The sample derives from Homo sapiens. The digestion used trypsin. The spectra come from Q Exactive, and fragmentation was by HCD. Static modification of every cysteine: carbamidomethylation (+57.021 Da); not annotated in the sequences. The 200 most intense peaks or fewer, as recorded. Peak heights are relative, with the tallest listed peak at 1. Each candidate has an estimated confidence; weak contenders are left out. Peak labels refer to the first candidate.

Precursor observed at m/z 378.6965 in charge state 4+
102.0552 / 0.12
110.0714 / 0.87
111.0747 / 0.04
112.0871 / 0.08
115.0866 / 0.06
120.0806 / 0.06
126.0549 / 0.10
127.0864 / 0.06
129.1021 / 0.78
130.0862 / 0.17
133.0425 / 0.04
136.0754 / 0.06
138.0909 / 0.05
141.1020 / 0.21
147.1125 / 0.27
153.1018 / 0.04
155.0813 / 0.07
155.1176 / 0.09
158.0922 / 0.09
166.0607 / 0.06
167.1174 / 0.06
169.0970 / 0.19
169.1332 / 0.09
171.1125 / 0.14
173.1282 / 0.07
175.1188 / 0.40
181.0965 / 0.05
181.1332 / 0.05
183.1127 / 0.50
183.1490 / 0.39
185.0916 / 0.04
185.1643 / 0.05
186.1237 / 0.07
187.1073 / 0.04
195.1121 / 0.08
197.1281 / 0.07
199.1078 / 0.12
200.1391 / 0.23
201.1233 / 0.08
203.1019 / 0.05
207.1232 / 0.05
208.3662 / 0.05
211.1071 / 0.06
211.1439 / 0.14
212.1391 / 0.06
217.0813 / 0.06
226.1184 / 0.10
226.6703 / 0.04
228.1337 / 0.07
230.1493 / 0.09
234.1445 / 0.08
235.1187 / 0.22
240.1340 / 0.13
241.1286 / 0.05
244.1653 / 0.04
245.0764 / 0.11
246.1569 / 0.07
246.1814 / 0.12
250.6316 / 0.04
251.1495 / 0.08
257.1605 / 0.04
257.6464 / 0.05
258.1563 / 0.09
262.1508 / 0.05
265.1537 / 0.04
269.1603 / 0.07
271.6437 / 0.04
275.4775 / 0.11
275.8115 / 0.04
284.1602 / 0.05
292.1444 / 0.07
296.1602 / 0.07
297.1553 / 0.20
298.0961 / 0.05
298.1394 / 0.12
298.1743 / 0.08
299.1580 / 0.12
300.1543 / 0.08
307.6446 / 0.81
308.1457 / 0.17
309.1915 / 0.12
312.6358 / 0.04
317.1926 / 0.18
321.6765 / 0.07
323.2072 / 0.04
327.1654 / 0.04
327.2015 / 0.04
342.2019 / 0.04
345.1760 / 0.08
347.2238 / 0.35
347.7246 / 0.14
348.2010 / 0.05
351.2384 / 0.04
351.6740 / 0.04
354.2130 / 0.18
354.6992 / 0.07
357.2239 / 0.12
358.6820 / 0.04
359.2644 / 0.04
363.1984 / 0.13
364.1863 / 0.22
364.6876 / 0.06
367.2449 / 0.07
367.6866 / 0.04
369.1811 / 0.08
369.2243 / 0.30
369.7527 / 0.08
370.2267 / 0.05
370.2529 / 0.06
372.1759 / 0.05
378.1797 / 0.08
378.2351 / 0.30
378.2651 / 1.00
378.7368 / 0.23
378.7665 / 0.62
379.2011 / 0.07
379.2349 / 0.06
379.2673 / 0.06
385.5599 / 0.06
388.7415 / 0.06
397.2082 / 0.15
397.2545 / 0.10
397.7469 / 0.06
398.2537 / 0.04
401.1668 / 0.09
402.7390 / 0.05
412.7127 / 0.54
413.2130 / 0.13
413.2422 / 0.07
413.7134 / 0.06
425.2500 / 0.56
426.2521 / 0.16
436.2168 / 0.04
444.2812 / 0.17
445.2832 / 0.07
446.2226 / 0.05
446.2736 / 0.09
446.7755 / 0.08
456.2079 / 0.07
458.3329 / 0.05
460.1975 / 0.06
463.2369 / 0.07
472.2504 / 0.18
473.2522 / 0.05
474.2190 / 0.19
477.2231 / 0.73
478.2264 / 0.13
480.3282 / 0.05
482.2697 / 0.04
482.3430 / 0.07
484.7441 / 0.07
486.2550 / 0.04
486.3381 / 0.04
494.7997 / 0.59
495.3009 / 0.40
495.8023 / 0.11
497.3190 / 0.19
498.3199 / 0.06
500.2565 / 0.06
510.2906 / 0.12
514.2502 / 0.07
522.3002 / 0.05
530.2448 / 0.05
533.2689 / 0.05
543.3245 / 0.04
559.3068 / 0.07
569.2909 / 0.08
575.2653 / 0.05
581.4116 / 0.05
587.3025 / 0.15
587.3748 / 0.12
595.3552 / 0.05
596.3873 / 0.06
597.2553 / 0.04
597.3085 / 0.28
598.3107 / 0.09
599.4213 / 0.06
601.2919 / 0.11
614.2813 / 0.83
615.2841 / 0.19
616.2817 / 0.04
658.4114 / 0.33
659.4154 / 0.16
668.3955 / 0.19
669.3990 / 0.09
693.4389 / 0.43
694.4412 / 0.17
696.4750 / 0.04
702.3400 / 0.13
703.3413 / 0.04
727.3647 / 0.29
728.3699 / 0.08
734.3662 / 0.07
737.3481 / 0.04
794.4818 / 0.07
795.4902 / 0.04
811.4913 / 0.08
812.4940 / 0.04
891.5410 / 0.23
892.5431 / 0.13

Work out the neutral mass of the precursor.
M = (m/z − 1.00728) × 4 = 1510.757 Da.

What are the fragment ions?
y1 175.1188; y2 246.1569; y3 317.1926; y4 477.2231; y5 614.2813; y5++ 307.6446; y6 727.3647; y6++ 364.1863; y7++ 412.7127; y7+++ 275.4775; y8++ 463.2369; b2 230.1493; b3 345.1760; b4 474.2190; b5 587.3025; y1-NH3 158.0922; y4-NH3 460.1975; y5-NH3 597.2553; b2-H2O 212.1391; b3-H2O 327.1654; b4-H2O 456.2079; b5-H2O 569.2909; a4 446.2226; a5 559.3068; PLH internal 348.2010; KDEL internal 486.2550; imm. E 102.0552; imm. H 110.0714; imm. R-NH3 112.0871; imm. C(cam) 133.0425; imm. H 13C 111.0747; y7+++ 13C 275.8115; y5++ 13C 308.1457; y6++ 13C 364.6876; y7++ 13C 413.2130; y7++ 13C2 413.7134; y4 13C 478.2264; y5 13C 615.2841; y5 13C2 616.2817; y6 13C 728.3699

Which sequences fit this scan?
TKDELTPLHCAAR [99%]